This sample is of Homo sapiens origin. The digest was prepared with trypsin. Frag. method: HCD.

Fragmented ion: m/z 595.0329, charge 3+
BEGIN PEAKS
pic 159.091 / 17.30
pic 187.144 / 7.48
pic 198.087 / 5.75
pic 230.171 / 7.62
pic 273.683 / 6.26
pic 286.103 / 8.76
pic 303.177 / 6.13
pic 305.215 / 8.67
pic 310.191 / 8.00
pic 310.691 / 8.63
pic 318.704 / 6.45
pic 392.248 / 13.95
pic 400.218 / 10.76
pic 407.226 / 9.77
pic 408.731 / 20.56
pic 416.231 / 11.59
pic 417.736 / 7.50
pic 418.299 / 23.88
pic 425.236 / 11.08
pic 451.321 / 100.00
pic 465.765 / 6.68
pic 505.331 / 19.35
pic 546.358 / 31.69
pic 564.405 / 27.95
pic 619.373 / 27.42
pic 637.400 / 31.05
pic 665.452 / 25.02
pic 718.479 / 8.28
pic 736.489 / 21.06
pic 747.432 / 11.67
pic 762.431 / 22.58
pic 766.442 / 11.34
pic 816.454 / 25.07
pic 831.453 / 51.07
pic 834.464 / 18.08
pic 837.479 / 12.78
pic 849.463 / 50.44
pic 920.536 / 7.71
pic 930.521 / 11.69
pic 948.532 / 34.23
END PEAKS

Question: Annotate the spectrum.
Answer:
451.321 → y1+
564.405 → y2+
665.452 → y3+
736.489 → y4+
619.373 → y9++
418.299 → b1+
546.358 → b2+
762.431 → b4+
849.463 → b5+
948.532 → b6+
718.479 → y4-H2O+
831.453 → b5-H2O+
930.521 → b6-H2O+
920.536 → a6+
305.215 → whole tag

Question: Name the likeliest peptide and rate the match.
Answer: (+304.21)-IQTDSVVATLK(+304.21)
Confidence in the match: 0.99

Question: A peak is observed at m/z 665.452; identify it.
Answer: The ion at m/z 665.452 is y3+, corresponding to the last 3 residues (TLK), charge 1+.

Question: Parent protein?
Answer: Porphobilinogen deaminase (HMBS, P08397), residues 33 to 43.

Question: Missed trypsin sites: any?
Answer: None.

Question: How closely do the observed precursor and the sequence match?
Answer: The calculated m/z equals 595.0322; accordingly, the error equals +1.2 ppm.